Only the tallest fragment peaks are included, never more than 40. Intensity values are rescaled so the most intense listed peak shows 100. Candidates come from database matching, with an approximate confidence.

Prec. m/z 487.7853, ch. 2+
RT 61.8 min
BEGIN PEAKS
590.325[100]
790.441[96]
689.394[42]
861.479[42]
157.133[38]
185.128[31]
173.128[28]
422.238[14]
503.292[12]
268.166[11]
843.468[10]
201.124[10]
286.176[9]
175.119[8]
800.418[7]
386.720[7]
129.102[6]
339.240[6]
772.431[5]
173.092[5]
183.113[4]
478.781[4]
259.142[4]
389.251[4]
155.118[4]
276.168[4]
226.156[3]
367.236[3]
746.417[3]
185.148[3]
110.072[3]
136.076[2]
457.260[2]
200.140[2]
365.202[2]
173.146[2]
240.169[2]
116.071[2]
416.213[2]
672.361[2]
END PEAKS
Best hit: LATVSNLTR, very high
Formula: C41H75N13O14 | Calculated monoisotopic mass: 973.5556 Da | Share of listed intensity explained: 91% | From protein: Aconitate hydratase, mitochondrial (ACO1, P19414) | Specificity: one end was not made by the enzyme
Peak labels:
m/z 157.133: a2
m/z 173.092: AT internal
m/z 173.128: TV-28 internal
m/z 175.119: y1
m/z 183.113: TV-18 internal
m/z 185.128: b2
m/z 201.124: TV internal
m/z 259.142: y2-17
m/z 268.166: b3-18
m/z 276.168: y2
m/z 286.176: b3
m/z 367.236: b4-18
m/z 386.720: y7-18^2
m/z 389.251: y3
m/z 416.213: SNLT internal
m/z 422.238: y8-18^2
m/z 478.781: precursor-18^2
m/z 503.292: y4
m/z 590.325: y5
m/z 672.361: y6-17
m/z 689.394: y6
m/z 772.431: y7-18
m/z 790.441: y7
m/z 843.468: y8-18
m/z 861.479: y8

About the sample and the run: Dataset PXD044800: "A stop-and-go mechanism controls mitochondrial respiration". Organism of origin: Saccharomyces cerevisiae. Protein cleavage by trypsin. Instrument for these spectra: Orbitrap Exploris 480.